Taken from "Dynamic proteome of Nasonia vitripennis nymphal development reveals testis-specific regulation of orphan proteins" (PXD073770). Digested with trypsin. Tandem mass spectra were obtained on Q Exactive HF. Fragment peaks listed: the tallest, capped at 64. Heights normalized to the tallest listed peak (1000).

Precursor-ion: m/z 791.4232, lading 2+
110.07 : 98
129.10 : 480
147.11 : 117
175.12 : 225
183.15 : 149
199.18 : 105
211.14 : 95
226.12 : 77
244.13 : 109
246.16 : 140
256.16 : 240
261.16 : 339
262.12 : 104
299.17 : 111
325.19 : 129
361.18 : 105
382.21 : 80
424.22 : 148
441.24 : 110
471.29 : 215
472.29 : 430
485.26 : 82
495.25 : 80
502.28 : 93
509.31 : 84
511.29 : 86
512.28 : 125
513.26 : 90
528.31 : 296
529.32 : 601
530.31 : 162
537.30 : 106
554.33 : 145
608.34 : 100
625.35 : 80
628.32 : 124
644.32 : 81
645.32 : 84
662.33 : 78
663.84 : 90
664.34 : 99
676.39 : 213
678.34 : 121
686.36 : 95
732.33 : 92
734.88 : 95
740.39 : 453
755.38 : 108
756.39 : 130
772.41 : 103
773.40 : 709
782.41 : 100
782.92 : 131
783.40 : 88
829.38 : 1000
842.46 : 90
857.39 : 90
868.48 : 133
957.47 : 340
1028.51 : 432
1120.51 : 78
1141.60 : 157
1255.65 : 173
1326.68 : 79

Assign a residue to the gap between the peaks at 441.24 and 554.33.
The gap comes to 113.09. The residue that fits is leucine or isoleucine (L/I), residue mass 113.08.

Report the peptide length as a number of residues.
The peptide has 15 residues.

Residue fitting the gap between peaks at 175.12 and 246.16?
Peak-to-peak difference 71.04; matches alanine (A), residue mass 71.04.

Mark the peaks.
175.12 = y1; 246.16 = y2; 732.33 = y6; 829.38 = y7; 957.47 = y8; 1028.51 = y9; 1141.60 = y10; 1255.65 = y11; 628.32 = y11^2+; 1326.68 = y12; 663.84 = y12^2+; 256.16 = b3; 441.24 = b5; 554.33 = b6; 424.22 = b5-NH3; 537.30 = b6-NH3; 608.34 = b7-NH3; 782.41 = parent-H2O^2+; 782.92 = parent-NH3^2+; 299.17 = int LAN; 664.34 = y12^2+ 13C

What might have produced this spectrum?
1. AALANLAKPNENEAR (near certain, 99%)

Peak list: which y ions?
y1, y2, y6, y7, y8, y9, y10, y11 and y12.

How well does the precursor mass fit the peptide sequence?
The theoretical m/z is 791.4208, which gives an error of +3.0 ppm.

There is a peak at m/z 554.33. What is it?
m/z 554.33 corresponds to b6, i.e. the first 6 residues (AALANL), charge 1+.